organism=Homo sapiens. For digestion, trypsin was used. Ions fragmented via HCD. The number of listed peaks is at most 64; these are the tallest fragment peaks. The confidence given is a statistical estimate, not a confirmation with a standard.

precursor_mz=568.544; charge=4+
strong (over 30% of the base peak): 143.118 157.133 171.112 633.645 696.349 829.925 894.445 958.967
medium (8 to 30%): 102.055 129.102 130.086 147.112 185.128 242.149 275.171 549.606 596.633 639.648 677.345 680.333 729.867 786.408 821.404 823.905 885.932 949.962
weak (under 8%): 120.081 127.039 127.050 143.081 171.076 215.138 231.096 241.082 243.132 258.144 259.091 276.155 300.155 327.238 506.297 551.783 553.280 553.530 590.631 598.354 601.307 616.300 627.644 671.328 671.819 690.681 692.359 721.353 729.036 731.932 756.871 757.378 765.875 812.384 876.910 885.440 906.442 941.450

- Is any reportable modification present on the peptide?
  No, none to report.

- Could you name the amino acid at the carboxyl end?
  K, lysine.

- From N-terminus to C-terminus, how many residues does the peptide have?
  The peptide is 20 residues long.

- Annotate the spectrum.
  157.133 a2 | 143.118 int(LG-28) | 958.967 y16^2 | 829.925 y14^2 | 894.445 y15^2 | 696.349 y18^3 | 171.112 int(LG) | 185.128 b2 | 129.102 y1-18 | 729.867 y12^2 | 242.149 b3 | 639.648 y16^3 | 786.408 y13^2 | 680.333 y11^2 | 949.962 y16-18^2 | 147.112 y1 | 885.932 y15-17^2 | 130.086 y1-17 | 102.055 Imm-E | 821.404 y14-17^2 | 596.633 y15^3 | 677.345 y17^3 | 300.155 int(GLE) | 259.091 int(EE) | 258.144 y2-18 | 276.155 y2 | 885.440 y15-18^2 | 215.138 int(LE-28) | 551.783 y9^2 | 721.353 y12-17^2 | 241.082 int(EE-18) | 671.819 y11-17^2 | 616.300 y10^2 | 231.096 int(EE-28) | 243.132 int(LE) | 671.328 y11-18^2

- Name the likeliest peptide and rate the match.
  ALGLEESLVQEGRAREQEEK
Probability: 0.99

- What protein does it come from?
  Microtubule-associated protein 1A (MAP1A, P78559), residues 1620 to 1639.

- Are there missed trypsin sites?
  Cleavage did not occur after R13 and R15; the total is 2.